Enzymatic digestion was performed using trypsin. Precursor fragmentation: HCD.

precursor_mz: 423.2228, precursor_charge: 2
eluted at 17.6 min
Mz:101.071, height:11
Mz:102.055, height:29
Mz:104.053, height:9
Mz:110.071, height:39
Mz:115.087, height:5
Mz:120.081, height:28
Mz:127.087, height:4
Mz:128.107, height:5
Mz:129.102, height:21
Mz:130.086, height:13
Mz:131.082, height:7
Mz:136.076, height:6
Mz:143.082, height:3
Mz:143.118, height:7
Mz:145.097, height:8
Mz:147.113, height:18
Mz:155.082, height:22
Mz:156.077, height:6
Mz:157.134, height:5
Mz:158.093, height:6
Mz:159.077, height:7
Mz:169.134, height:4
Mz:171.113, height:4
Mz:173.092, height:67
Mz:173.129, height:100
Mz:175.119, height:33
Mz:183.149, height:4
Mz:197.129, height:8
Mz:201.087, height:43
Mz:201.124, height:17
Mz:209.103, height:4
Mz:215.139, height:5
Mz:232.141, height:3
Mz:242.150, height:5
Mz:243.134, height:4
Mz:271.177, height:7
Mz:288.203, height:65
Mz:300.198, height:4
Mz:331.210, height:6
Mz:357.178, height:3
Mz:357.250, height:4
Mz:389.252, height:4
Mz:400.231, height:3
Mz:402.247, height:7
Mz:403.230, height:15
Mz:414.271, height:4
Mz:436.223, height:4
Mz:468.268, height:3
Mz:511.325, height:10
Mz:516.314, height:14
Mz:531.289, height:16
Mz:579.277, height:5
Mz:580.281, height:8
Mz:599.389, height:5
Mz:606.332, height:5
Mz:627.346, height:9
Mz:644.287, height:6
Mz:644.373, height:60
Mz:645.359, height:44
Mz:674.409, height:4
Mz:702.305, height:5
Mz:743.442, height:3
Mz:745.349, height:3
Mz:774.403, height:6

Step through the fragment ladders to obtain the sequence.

In neutral form, the 2+ precursor at m/z 423.2228 has a mass of 844.431 Da.

y ladder from the C-terminus, baseline water + proton = 19.018:
y1 175.119: +156.101 = R
y2 288.203: +113.084 = L/I
y3 403.230: +115.027 = D
y4 516.314: +113.084 = L/I
y5 645.359: +129.045 = E
y6 774.403: +129.044 = E
Final y -> MH+: 71.04 = A

AEELDLR is the matched peptide, and its calculated mass is 844.429 Da. Caveat: nothing in these steps tells L from I.

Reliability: 0.99
Ion assignments:
a2: 173.092
y2: 288.203
y5: 645.359
b2: 201.087
y1: 175.119
E immonium: 102.055
y3: 403.230
y4: 516.314
y5-H2O: 627.346
y2-NH3: 271.177
y1-NH3: 158.093
y6: 774.403